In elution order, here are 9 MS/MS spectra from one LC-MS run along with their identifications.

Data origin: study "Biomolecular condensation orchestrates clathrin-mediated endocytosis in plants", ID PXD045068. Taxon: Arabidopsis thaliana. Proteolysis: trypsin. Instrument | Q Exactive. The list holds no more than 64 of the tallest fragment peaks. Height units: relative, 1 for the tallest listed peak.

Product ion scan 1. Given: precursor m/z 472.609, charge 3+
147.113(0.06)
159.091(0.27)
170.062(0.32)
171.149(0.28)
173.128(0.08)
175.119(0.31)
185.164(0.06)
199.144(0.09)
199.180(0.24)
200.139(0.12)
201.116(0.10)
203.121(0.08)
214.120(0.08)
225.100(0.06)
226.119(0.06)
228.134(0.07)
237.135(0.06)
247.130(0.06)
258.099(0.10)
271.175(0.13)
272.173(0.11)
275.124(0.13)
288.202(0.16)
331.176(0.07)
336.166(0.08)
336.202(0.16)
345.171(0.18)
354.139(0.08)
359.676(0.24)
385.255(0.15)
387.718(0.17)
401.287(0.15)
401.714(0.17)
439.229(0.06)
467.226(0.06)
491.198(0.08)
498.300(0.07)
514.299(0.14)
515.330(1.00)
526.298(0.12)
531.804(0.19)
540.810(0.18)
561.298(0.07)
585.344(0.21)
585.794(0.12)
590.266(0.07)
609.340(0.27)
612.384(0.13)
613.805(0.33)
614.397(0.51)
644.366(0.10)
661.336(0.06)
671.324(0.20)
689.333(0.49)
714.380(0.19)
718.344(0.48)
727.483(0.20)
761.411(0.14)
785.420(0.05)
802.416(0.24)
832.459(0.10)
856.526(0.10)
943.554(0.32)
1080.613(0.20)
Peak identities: y4 515.330 | y5 614.397 | b6 689.333 | y8 943.554 | y1 175.119 | a2 171.149 | y10(2+) 609.340 | b7 802.416 | y6 727.483 | y9 1080.613 | b6-H2O 671.324 | y9-H2O(2+) 531.804 | y9(2+) 540.810 | b6(2+) 345.171 | b7(2+) 401.714 | y2 288.202 | b3 336.202 | y3 401.287 | y2-NH3 271.175 | int. HH 275.124 | int. NI-CO 200.139 | y7 856.526 | b2 199.144 | int. HHSE 491.198 | int. HSE 354.139 | b6-H2O(2+) 336.166 | int. VN 214.120 | int. NI 228.134 | y4-NH3 498.300 | int. HS 225.100 | b4(2+) 237.135 | int. HH-CO 247.130 | int. HSEI 467.226
Candidate: VVHHSEIVNILR (99%)
Intensity explained: 59%
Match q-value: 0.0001
Observed mass: 1414.805 Da
Residues the ladder does not order: none

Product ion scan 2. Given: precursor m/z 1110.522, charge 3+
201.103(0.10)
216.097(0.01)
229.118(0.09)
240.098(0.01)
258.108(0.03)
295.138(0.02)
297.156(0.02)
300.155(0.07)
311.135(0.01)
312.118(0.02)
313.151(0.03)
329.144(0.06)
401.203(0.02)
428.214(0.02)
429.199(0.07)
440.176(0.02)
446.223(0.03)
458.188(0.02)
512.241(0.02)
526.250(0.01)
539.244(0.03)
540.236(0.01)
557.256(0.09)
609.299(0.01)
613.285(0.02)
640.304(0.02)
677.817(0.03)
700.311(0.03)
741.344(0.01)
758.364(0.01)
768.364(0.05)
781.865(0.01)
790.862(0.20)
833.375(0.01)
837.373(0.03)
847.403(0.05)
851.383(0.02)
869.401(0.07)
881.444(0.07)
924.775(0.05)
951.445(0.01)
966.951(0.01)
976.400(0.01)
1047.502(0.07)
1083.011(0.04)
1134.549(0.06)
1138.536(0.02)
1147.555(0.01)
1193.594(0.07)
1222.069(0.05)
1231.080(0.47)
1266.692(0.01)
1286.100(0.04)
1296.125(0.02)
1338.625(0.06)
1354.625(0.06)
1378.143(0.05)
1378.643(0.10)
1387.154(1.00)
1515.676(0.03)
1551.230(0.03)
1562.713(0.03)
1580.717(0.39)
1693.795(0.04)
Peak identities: y25(2+) 1387.154 | y22(2+) 1231.080 | y14 1580.717 | y14(2+) 790.862 | y25-NH3(2+) 1378.643 | b5 557.256 | b2 229.118 | y9 1047.502 | b8 869.401 | b4 429.199 | b3 300.155 | int. AEQ 329.144 | y12 1354.625 | y24(2+) 1338.625 | y10 1134.549 | y15(2+) 847.403 | y25-H2O(2+) 1378.143 | y22-H2O(2+) 1222.069 | y23-H2O(2+) 1286.100 | y19(2+) 1083.011 | y15 1693.795 | y28(2+) 1551.230 | y14-H2O 1562.713 | y6 700.311 | int. EQ 258.108 | y7 837.373 | y12(2+) 677.817 | int. QPS 313.151 | b5-H2O 539.244 | int. EAEQ 458.188 | y11-H2O(2+) 640.304 | b8-H2O 851.383 | a4 401.203 | int. QPS-H2O 295.138 | int. QPA 297.156 | y5 613.285 | y20-NH3(2+) 1138.536 | int. EQ-H2O 240.098 | b7 741.344 | int. AEQ-H2O 311.135 | y17-NH3(2+) 966.951 | y14-H2O(2+) 781.865 | b5-NH3 540.236 | int. SQ 216.097 | int. PSQPAQ 609.299 | y4 526.250
Candidate: VEAEQPSQPAQSQQQLPEGYSPIHSSEYSK (99%)
Intensity explained: 87%
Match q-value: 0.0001
Observed mass: 3328.544 Da
Residues the ladder does not order: V1-E2, P9-Q11, S12-Q15, P17-E18, G19-Y20, P22-I23, E27-K30

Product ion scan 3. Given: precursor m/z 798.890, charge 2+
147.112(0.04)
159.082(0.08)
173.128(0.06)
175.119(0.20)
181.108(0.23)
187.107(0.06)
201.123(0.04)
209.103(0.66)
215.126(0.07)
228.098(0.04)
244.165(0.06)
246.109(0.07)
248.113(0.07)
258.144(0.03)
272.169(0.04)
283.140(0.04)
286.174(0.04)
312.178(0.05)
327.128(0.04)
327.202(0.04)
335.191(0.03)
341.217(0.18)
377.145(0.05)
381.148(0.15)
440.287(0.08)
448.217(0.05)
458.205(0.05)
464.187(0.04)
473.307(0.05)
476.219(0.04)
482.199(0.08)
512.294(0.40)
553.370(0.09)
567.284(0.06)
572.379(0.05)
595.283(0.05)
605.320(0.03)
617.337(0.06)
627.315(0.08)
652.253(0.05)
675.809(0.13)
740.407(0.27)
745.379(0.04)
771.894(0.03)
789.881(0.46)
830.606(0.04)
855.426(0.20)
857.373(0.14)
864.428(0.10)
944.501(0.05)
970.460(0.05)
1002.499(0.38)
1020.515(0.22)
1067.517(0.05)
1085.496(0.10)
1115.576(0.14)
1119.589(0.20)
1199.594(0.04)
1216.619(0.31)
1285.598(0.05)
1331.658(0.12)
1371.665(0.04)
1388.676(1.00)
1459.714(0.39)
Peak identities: y12 1388.676 | b2 209.103 | prec-H2O(2+) 789.881 | y4 512.294 | y13 1459.714 | y8 1002.499 | y10 1216.619 | y6 740.407 | a2 181.108 | y1 175.119 | y7 855.426 | b4 381.148 | b8 857.373 | y9 1115.576 | y11 1331.658 | b10 1085.496 | y5 627.315 | b5 482.199 | b3-H2O 248.113 | int. TV-CO 173.128 | a6 567.284 | y2 312.178 | b6 595.283 | b9 970.460 | b12 1285.598 | int. TV 201.123 | b5-H2O 464.187 | y12-NH3 1371.665 | y10-NH3 1199.594
Candidate: HAGDTLFDIDTVHR (99%)
Intensity explained: 72%
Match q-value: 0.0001
Observed mass: 1595.765 Da
Residues the ladder does not order: T11-V12

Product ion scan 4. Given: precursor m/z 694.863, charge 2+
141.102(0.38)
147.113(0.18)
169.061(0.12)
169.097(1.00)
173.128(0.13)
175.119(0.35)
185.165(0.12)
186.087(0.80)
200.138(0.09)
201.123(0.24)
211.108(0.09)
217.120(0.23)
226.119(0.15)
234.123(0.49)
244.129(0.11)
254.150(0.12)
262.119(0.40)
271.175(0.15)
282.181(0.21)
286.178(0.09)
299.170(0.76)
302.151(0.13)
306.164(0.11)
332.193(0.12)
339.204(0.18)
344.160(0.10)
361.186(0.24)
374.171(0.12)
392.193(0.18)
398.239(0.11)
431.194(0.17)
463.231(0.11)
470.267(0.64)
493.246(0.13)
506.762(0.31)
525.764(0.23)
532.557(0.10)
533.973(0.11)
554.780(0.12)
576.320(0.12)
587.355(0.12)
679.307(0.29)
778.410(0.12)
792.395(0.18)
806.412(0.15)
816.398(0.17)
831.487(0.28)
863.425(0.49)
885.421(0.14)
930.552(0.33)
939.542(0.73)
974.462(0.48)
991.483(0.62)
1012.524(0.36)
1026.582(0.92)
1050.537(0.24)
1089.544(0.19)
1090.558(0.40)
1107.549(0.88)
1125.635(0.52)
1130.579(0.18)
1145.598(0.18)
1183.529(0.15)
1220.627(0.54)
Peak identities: b2 186.087 | b3 299.170 | y9 991.483 | y8 863.425 | y9-NH3 974.462 | y10 1090.558 | y6 679.307 | y1 147.113 | y7 792.395 | a3 271.175 | y4 493.246 | b2-NH3 169.061 | b4 398.239
Candidate: ANLVQAIDASMQK (99%)
Intensity explained: 26%
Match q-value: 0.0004
Observed mass: 1387.711 Da
Residues the ladder does not order: A1-N2, D8-A9, S10-Q12

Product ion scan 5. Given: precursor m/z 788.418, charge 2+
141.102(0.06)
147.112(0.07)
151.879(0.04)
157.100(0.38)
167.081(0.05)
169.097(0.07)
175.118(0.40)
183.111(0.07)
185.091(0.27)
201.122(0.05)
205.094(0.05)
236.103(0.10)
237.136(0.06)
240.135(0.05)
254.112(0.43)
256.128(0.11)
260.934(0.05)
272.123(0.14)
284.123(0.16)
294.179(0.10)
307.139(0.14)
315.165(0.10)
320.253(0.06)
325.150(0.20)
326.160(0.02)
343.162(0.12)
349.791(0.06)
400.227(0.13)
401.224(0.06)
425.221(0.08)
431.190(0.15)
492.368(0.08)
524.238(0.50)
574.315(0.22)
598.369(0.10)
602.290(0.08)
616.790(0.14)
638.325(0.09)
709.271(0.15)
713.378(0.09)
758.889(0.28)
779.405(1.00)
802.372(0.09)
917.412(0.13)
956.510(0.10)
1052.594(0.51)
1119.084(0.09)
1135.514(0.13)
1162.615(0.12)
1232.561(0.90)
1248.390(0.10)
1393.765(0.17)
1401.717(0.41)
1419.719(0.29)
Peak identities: prec-H2O(2+) 779.405 | b9 1052.594 | y4 524.238 | b12 1401.717 | y1 175.118 | y12 1419.719 | int. NLD 343.162 | b3 401.224 | b2-NH3 237.136
Candidate: RPFPVLNLDFSDR (90%)
Intensity explained: 35%
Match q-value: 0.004
Observed mass: 1574.821 Da
Residues the ladder does not order: P2-F3, P4-D9, F10-D12

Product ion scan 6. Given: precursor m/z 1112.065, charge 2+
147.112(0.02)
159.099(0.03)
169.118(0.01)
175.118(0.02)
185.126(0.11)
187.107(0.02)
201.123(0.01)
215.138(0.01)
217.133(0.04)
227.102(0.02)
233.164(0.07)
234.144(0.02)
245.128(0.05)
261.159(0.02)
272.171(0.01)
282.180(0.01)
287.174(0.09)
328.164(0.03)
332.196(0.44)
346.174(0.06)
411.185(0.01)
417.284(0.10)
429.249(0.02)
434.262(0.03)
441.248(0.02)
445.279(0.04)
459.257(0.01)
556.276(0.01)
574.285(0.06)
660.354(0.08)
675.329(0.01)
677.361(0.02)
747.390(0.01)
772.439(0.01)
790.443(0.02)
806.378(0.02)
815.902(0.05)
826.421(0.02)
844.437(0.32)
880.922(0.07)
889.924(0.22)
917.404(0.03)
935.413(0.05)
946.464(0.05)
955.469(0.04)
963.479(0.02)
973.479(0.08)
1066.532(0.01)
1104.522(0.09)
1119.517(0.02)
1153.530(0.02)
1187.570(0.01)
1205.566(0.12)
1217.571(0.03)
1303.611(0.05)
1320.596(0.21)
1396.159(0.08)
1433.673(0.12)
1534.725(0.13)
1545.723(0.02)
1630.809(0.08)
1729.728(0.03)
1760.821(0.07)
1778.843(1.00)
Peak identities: y16 1778.843 | b3 332.196 | y8 844.437 | y16(2+) 889.924 | y12 1320.596 | y14 1534.725 | y11 1205.566 | y13 1433.673 | b2 185.126 | a4 417.284 | y10 1104.522 | y9 973.479 | y6 660.354 | y16-H2O 1760.821 | y16-H2O(2+) 880.922 | int. FI-CO 233.164 | int. PFTID 574.285 | int. PFT 346.174 | y17(2+) 946.464 | int. PF 245.128 | b4 445.279 | int. PF-CO 217.133 | y9-H2O 955.469 | int. PFT-H2O 328.164 | y4 434.262 | y2 234.144 | int. FI 261.159 | y8-H2O 826.421 | b7 790.443 | int. EP 227.102 | y1 147.112 | int. AFIP 429.249 | int. IPFT 459.257 | y7 747.390 | int. PFTIDT 675.329 | int. SL 201.123 | b7-H2O 772.439 | int. TI 215.138 | int. EPSP 411.185
Candidate: LAFIPFTIDTMEPSPESLSK (99%)
Intensity explained: 83%
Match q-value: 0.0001
Observed mass: 2222.115 Da
Residues the ladder does not order: L1-A2, P5-F6, P15-E16, S17-L18

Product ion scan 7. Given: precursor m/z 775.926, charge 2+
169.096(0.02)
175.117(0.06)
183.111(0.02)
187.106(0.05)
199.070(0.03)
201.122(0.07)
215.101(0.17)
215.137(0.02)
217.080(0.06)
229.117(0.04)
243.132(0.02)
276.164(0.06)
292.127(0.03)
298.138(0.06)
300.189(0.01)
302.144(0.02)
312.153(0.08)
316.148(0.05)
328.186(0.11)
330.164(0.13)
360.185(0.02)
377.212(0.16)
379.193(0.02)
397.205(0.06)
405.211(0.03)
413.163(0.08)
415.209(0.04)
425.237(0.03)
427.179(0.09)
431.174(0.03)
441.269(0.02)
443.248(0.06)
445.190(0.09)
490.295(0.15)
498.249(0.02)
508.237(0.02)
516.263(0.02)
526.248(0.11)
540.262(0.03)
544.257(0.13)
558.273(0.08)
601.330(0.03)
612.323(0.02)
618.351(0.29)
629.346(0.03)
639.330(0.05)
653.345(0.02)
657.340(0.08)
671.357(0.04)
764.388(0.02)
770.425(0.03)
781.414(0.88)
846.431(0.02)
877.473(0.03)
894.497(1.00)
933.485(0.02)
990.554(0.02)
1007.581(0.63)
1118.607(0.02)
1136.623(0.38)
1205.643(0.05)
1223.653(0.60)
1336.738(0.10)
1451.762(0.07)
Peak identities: y7 894.497 | y6 781.414 | y8 1007.581 | y10 1223.653 | y9 1136.623 | y5 618.351 | b2 215.101 | y3 377.212 | y4 490.295 | int. LSE 330.164 | b5 544.257 | b3 328.186 | b5-H2O 526.248 | y11 1336.738 | int. DLSE 445.190 | b6 657.340 | int. LSE-H2O 312.153 | y12 1451.762 | int. LS 201.122 | y2 276.164 | int. SE 217.080 | int. LSEI 443.248 | y1 175.117 | int. DLS-H2O 298.138 | b4-H2O 397.205 | b6-H2O 639.330 | a2 187.106 | y10-H2O 1205.643 | int. DLS 316.148 | int. DL 229.117 | a6 629.346 | b7 770.425 | int. LYQ 405.211 | int. YQ 292.127 | y7-NH3 877.473 | int. SE-H2O 199.070 | y5-NH3 601.330 | y6-NH3 764.388 | a5 516.263 | int. LS-H2O 183.111 | y9-H2O 1118.607 | int. IT 215.137 | int. EI 243.132 | y3-NH3 360.185 | b8 933.485 | y8-NH3 990.554 | a3 300.189
Candidate: VDLSEILYQITTR (99%)
Intensity explained: 91%
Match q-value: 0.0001
Observed mass: 1549.837 Da
Residues the ladder does not order: none

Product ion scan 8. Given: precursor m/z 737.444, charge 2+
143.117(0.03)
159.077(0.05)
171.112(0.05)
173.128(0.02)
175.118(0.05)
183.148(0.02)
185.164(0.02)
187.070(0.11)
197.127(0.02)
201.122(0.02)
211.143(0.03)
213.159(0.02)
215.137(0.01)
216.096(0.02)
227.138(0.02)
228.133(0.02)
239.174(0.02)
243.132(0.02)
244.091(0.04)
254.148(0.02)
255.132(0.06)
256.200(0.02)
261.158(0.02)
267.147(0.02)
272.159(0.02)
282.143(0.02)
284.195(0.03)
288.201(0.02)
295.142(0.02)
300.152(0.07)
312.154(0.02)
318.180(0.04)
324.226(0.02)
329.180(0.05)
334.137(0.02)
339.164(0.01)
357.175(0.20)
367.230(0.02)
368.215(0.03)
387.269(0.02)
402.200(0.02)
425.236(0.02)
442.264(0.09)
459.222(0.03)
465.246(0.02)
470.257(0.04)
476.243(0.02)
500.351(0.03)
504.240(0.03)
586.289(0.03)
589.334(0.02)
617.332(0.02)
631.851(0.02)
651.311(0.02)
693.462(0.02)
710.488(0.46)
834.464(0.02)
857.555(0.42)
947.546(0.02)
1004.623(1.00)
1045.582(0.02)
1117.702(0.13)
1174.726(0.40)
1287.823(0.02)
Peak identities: y8 1004.623 | y6 710.488 | y7 857.555 | y10 1174.726 | b4 357.175 | y9 1117.702 | b2 187.070 | a5 442.264 | b3 300.152 | int. IG 171.112 | y1 175.118 | a4 329.180 | a2 159.077 | int. GIF 318.180 | b5 470.257 | int. IG-CO 143.117 | int. IGI 284.195 | int. PI 211.143 | y4 500.351 | int. IV-CO 185.164 | int. PII 324.226 | y3 387.269 | b3-H2O 282.143 | a6 589.334 | int. IV 213.159 | int. EI 243.132 | int. PI-CO 183.148 | int. GIFF 465.246 | y6-NH3 693.462 | a3 272.159 | b6 617.332 | int. IF 261.158 | int. FF 295.142 | int. FF-CO 267.147 | y2 288.201 | int. EI-CO 215.137 | b4-H2O 339.164
Candidate: GEIGIFFPIIVLR (99%)
Intensity explained: 86%
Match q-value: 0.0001
Observed mass: 1472.873 Da
Residues the ladder does not order: G1-E2, P8-I9

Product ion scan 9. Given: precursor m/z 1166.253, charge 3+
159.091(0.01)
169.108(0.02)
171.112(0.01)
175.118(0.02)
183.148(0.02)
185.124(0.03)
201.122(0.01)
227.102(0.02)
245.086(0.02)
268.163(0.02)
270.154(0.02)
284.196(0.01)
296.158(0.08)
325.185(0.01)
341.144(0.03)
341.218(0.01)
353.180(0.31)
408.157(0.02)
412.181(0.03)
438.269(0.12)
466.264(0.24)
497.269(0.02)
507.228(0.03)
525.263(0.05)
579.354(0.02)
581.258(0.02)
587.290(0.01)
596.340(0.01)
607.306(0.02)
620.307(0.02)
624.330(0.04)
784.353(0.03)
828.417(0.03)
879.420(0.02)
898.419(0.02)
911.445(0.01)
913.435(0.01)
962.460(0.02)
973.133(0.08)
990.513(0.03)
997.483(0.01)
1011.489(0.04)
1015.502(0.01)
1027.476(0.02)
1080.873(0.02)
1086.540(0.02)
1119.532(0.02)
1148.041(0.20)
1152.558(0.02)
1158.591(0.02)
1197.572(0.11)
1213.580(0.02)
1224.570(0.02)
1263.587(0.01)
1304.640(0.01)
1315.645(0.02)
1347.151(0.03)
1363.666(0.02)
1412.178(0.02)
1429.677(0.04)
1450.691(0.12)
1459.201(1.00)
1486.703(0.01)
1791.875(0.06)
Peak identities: b4 353.180 | b5 466.264 | y21(2+) 1148.041 | y27-H2O(2+) 1450.691 | a5 438.269 | y22(2+) 1197.572 | b3 296.158 | int. PENAL 525.263 | int. PENALV 624.330 | int. PENA 412.181 | b10 990.513 | int. PEN 341.144 | b6 579.354 | y9 1027.476 | y16(2+) 879.420 | y8 898.419 | y20(2+) 1119.532 | a3 268.163 | b23-NH3(2+) 1158.591 | y5 581.258 | y11 1263.587 | a4 325.185 | int. ALVG 341.218 | int. IGL 284.196
Candidate: (-17.03)-QAIGLLPENALVGFVSFGTQAHVHELGFSEMSK (90%)
Intensity explained: 46%
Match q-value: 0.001
Observed mass: 3495.737 Da
Residues the ladder does not order: Q1-I3, P7-A10, F14-F17, G18-H22, V23-H24, L26-F28, S29-K33